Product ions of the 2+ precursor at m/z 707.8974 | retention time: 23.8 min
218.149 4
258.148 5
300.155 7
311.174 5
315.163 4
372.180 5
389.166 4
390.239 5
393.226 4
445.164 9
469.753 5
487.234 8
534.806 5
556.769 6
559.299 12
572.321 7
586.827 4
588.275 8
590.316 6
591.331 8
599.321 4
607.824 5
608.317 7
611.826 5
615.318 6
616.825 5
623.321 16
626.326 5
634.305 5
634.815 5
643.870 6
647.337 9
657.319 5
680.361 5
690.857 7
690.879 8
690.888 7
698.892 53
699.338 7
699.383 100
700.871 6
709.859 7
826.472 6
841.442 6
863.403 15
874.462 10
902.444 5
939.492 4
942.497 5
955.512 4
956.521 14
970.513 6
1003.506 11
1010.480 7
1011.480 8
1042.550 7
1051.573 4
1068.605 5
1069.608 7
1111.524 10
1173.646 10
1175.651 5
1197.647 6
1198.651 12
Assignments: p-17^2 699.383; p-18^2 698.892; y_10 1173.646; y_7 874.462; b_9 M+1 1069.608; b_7 826.472; b_10-18^2 590.316; b_10 1197.647; y_11^2 643.870; y_8-17 970.513; b_9 1068.605; b_11-17^2 626.326; b_8-17^2 469.753; b_3-18 311.174; b_9^2 534.806; y_2 218.149; b_10^2 599.321; b_8 955.512; b_9-17 1051.573
Ranked matches:
  QISVIREEIEAK [99%]
Mods: none; Molecular formula: C61H107N17O21; Monoisotopic mass: 1413.7827 Da; Cleavages seen: 7 of 11; Order not shown by the fragments: S3-I5, R6-E7, A11-K12

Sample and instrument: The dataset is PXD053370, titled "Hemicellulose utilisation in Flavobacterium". The sample is from Flavobacterium sp. F52. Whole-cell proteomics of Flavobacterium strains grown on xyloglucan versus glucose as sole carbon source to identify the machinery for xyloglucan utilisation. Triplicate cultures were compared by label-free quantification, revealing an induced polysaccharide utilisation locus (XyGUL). Conditions of this sample: strain: DSM2064 (UW101); material: whole cells; medium: minimal A medium with glucose. Cleavage enzyme: trypsin. The measurements were made on Orbitrap Fusion.